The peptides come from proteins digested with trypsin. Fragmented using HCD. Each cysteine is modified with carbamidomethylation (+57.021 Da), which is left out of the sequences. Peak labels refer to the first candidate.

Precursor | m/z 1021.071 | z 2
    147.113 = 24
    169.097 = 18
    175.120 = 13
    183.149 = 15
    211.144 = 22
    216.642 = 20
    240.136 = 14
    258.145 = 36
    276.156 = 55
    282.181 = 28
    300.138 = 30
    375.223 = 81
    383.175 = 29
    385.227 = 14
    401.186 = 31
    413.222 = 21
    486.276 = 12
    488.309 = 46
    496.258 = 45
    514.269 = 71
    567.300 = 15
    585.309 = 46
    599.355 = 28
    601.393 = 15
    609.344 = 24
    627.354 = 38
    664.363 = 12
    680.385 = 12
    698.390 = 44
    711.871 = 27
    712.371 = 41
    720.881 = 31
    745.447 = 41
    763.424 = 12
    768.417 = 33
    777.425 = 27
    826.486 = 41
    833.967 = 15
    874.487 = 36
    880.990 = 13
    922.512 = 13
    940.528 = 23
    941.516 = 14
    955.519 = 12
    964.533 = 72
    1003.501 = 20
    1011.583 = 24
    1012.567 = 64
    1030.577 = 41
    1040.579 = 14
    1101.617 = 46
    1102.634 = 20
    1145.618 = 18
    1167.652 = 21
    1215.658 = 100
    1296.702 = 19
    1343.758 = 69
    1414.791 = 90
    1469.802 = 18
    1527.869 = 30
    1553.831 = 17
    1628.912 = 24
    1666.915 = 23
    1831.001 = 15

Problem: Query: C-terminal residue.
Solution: K, that is, lysine.

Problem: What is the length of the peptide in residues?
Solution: 20 residues.

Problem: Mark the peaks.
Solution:
147.113 y1
276.156 y2
375.223 y3
488.309 y4
601.393 y5
745.447 y7
874.487 y8
1030.577 y10
1101.617 y11
1215.658 y12
1343.758 y13
1414.791 y14
1527.869 y15
1628.912 y16
1831.001 y18
964.533 y19(2+)
211.144 b2
282.181 b3
413.222 b4
514.269 b5
627.354 b6
698.390 b7
826.486 b8
940.528 b9
1167.652 b12
1296.702 b13
720.881 b15(2+)
1553.831 b16
777.425 b16(2+)
1666.915 b17
833.967 b17(2+)
258.145 y2-H2O
955.519 y19-H2O(2+)
496.258 b5-H2O
609.344 b6-H2O
680.385 b7-H2O
922.512 b9-H2O
711.871 b15-H2O(2+)
712.371 b15-NH3(2+)
768.417 b16-H2O(2+)
183.149 a2
385.227 a4
486.276 a5
599.355 a6
1012.567 p-NH3(2+)
169.097 int. PA
300.138 int. PAM
401.186 int. PAMT
585.309 int. PAMTIA

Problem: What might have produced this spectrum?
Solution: IPAMTIAKNAGVEGSLIVEK
Assignment confidence: 99%

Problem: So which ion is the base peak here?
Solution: The ion at m/z 1215.658 is y12, corresponding to the last 12 residues (NAGVEGSLIVEK), charge 1+.